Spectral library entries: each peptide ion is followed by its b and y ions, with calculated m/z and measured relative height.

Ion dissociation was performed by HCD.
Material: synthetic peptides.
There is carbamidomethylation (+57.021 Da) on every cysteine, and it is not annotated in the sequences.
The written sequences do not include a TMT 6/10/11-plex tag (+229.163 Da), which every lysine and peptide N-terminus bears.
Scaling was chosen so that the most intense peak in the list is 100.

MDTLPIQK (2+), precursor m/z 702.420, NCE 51
361.211: 18 (b1)
376.276: 13 (y1)
476.238: 100 (b2)
504.334: 10 (y2)
577.285: 27 (b3)
617.418: 3 (y3)
690.369: 6 (b4)
714.471: 4 (y4)
787.422: 1 (b5)

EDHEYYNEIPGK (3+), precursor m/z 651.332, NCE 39
265.679: 14 (y3^2)
306.153: 17 (b3^2)
359.213: 2 (b1)
370.674: 57 (b4^2)
376.276: 15 (y1)
433.297: 20 (y2)
452.206: 39 (b5^2)
474.240: 16 (b2)
530.350: 100 (y3)
533.738: 10 (b6^2)
590.759: 18 (b7^2)
611.299: 16 (b3)
643.434: 5 (y4)
655.280: 12 (b8^2)
740.341: 22 (b4)
772.477: 1 (y5)
886.520: 1 (y6)
903.405: 9 (b5)
1066.468: 3 (b6)
1180.511: 2 (b7)
1309.553: 2 (b8)

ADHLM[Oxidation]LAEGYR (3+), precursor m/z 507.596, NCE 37
175.119: 16 (y1)
277.150: 59 (b3^2)
301.207: 3 (b1)
333.692: 32 (b4^2)
338.182: 1 (y2)
395.204: 22 (y3)
407.210: 40 (b5^2)
416.234: 70 (b2)
463.752: 7 (b6^2)
499.271: 2 (b7^2)
524.246: 20 (y4)
553.293: 100 (b3)
595.283: 45 (y5)
666.377: 9 (b4)
708.367: 46 (y6)
813.413: 1 (b5)
855.403: 8 (y7)
968.487: 1 (y8)